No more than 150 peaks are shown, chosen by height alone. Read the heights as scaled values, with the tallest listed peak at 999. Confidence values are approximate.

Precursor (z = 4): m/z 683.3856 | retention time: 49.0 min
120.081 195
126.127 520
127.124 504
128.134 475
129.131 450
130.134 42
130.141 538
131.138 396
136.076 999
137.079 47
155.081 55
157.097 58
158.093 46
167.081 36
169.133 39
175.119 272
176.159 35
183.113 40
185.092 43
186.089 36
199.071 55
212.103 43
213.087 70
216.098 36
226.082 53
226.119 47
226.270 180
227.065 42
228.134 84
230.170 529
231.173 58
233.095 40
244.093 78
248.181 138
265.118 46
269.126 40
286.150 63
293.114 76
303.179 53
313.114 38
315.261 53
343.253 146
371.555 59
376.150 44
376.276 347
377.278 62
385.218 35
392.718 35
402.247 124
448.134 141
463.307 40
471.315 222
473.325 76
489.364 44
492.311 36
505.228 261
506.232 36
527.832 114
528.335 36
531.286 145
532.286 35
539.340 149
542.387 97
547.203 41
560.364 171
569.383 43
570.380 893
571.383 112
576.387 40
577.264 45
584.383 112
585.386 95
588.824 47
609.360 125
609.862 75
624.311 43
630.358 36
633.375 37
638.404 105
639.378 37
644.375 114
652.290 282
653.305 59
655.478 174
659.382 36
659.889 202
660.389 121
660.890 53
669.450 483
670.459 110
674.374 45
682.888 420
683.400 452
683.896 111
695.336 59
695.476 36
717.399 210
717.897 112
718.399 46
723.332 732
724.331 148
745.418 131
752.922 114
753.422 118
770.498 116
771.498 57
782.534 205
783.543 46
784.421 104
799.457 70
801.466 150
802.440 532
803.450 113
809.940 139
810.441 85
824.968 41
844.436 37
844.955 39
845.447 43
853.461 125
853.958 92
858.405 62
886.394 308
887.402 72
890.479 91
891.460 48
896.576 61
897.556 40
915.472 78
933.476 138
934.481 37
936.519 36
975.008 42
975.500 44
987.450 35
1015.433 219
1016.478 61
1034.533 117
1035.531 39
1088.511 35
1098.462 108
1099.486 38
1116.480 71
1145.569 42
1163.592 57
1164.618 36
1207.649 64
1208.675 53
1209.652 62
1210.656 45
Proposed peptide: [+229.1629]-LQVVLNESNADTYAGRPLPSK[+229.1629] [99%]
Mods: a TMT 6/10/11-plex tag on the N-terminus and a TMT 6/10/11-plex tag on K21
Molecular formula: C115[13C]8H202N30[15N]2O37
Precursor mass error: +0.6 ppm
Share of listed intensity explained: 50%
Bond coverage: 18 of 20
Source protein: Structural maintenance of chromosomes flexible hinge domain-containing protein 1 (SMCHD1, A6NHR9)
Protein positions: 792-812
Interpreted peaks: 376.276 [y(1)+ +K[+229.1629]], 463.307 [y(2)+ +S], 560.364 [y(3)+ +P], 770.498 [y(5)+ +PL], 492.311 [y(7)++ +GR], 527.832 [y(8)++ +A], 609.360 [y(9)++ +Y], 659.889 [y(10)++ +T], 717.399 [y(11)++ +D], 752.922 [y(12)++ +A], 809.940 [y(13)++ +N], 853.461 [y(14)++ +S], 975.008 [y(16)++ +NE], 343.253 [b(1)+ +[+229.1629]-L], 471.315 [b(2)+ +Q], 570.380 [b(3)+ +V], 669.450 [b(4)+ +V], 782.534 [b(5)+ +L], 896.576 [b(6)+ +N], 844.955 [y(14)-NH3++], 1208.675 [b(9)-H2O+], 315.261 [a(1)+], 542.387 [a(3)+], 136.076 [immonium Y], 230.170 [cleaved tag], 126.127 [reporter ion], 127.124 [reporter ion], 128.134 [reporter ion], 129.131 [reporter ion], 130.134 [reporter ion], 130.141 [reporter ion], 131.138 [reporter ion], 137.079 [immonium Y M+1], 231.173 [cleaved tag M+1], 377.278 [y(1)+ M+1], 528.335 [y(8)++ M+1], 571.383 [b(3)+ M+1], 609.862 [y(9)++ M+1], 660.389 [y(10)++ M+1], 660.890 [y(10)++ M+2], 670.459 [b(4)+ M+1], 717.897 [y(11)++ M+1], 718.399 [y(11)++ M+2], 753.422 [y(12)++ M+1], 771.498 [y(5)+ M+1], 783.543 [b(5)+ M+1], 810.441 [y(13)++ M+1], 853.958 [y(14)++ M+1]

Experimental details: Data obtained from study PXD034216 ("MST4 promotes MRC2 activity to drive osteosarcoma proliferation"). Source species: Homo sapiens. The sample: strain: SaOS-2; material: osteosarcoma cells; tmt mix: MST4 overexpression and empty vector control, three replicates each. Digest: trypsin. For these measurements the instrument was Orbitrap Fusion and fragmentation was done by HCD.